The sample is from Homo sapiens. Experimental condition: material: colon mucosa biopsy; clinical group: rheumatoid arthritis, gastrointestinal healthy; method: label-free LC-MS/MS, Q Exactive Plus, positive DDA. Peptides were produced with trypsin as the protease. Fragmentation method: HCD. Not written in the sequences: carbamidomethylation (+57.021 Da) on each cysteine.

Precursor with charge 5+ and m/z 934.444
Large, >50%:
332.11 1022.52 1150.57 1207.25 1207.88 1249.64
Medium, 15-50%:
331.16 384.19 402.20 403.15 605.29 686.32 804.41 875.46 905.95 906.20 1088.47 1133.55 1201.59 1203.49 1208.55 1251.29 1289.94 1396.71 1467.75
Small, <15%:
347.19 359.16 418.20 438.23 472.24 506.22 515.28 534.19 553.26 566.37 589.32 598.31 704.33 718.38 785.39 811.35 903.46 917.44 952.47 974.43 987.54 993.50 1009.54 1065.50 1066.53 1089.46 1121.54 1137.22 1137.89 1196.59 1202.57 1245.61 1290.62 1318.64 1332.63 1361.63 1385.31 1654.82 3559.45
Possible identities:
1. TQTAIASEDMPN[+0.9840]TLTEAEKLLTQHENIKNEIDNYEEDYQK (35%)
2. TQTAIASEDMPNTLTEAEKLLTQHENIKN[+0.9840]EIDNYEEDYQK (20%)
3. TQTAIASEDMPNTLTEAEKLLTQHEN[+0.9840]IKNEIDNYEEDYQK (15%)
4. TQTAIASEDMPNTLTEAEKLLTQHENIKNEIDNYEEDYQK via the M+1 peak (10%)
5. something unlisted (20%)
Marked peaks, assuming the first:
  438.23 y3+
  553.26 y4+
  811.35 y6+
  974.43 y7+
  1088.47 y8+
  1203.49 y9+
  1318.64 y21++
  1065.50 y26+++
  1332.63 y33+++
  1361.63 y34+++
  1385.31 y35+++
  331.16 b3+
  402.20 b4+
  515.28 b5+
  384.19 b4-H2O+
  1121.54 b21-NH3++